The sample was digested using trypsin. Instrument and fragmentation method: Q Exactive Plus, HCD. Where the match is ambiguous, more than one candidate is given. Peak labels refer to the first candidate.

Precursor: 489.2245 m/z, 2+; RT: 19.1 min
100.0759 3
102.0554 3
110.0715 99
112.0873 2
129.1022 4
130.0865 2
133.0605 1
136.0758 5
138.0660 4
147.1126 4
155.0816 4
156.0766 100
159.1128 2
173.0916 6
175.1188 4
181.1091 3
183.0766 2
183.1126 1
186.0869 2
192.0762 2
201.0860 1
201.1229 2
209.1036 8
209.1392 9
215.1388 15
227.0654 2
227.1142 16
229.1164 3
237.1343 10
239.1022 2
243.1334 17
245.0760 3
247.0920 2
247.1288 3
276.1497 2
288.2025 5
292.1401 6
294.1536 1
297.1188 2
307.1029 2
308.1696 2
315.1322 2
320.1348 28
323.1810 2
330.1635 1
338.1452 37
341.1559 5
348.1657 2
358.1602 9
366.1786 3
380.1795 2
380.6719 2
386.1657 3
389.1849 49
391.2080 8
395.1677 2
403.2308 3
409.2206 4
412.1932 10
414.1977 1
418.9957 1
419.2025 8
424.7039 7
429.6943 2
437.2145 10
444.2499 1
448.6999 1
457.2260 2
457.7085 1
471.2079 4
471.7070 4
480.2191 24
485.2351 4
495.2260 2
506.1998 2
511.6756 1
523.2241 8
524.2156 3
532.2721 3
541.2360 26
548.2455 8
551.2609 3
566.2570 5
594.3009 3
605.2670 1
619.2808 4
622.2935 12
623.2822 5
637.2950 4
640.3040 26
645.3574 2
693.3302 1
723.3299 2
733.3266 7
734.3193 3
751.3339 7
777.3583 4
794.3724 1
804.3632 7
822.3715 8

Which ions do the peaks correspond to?
156.0766 y1, 227.1142 y2, 341.1559 y3, 412.1932 y4, 541.2360 y5, 640.3040 y6, 777.3583 y7, 389.1849 y7++, 424.7039 y8++, 201.0860 b2, 338.1452 b3, 437.2145 b4, 566.2570 b5, 637.2950 b6, 751.3339 b7, 822.3715 b8, 138.0660 y1-H2O, 209.1036 y2-H2O, 395.1677 y4-NH3, 523.2241 y5-H2O, 622.2935 y6-H2O, 623.2822 y6-NH3, 380.1795 y7-H2O++, 380.6719 y7-NH3++, 183.0766 b2-H2O, 320.1348 b3-H2O, 419.2025 b4-H2O, 548.2455 b5-H2O, 619.2808 b6-H2O, 733.3266 b7-H2O, 804.3632 b8-H2O, 102.0554 a1, 173.0916 a2, 409.2206 a4, 794.3724 a8, 480.2191 p-H2O++, 186.0869 int(AN), 201.1229 int(VE-CO), 209.1392 int(HV-CO), 229.1164 int(VE), 237.1343 int(HV), 297.1188 int(EAN-H2O), 308.1696 int(AHV), 315.1322 int(EAN), 348.1657 int(HVE-H2O), 366.1786 int(HVE), 386.1657 int(EANA), 414.1977 int(VEAN), 110.0715 imm. H

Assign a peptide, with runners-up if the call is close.
- EAHVEANAH, 0.99